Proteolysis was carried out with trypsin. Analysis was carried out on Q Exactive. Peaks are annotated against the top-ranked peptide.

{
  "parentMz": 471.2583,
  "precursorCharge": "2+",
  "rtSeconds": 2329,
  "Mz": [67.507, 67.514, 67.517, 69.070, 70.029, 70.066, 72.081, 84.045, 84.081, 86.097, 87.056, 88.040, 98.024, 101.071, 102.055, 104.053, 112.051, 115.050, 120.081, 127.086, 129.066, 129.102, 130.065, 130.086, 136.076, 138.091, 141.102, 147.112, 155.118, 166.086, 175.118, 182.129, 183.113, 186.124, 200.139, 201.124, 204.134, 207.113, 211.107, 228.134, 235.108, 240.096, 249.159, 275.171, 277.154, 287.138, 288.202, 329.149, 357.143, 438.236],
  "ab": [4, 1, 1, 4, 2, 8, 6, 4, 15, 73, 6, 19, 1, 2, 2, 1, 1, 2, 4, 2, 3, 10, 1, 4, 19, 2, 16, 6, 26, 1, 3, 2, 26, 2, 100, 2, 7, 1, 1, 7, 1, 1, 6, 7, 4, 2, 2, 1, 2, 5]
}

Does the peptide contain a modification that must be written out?
No, none.

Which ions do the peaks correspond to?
{"200.139": "a2", "86.097": "imm(L/I)", "136.076": "imm(Y)", "84.081": "imm(K-NH3)", "129.102": "y1-H2O", "204.134": "y2", "275.171": "y3", "228.134": "b2", "87.056": "a1", "249.159": "internal IY-CO", "147.112": "y1", "438.236": "y4", "130.086": "y1-NH3", "277.154": "internal IY", "129.066": "internal AG", "186.124": "y2-H2O", "101.071": "internal AG-CO", "235.108": "internal YA", "211.107": "b2-NH3", "207.113": "internal YA-CO"}

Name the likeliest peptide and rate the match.
NIYLYAGK 99%

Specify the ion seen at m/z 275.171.
The signal at m/z 275.171 corresponds to y3, namely the last 3 residues (AGK), charge 1+.

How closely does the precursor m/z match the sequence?
The error is +0.2 ppm, given a calculated m/z of 471.2582.

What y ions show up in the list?
y1, y2, y3 and y4.

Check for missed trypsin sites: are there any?
No site was missed.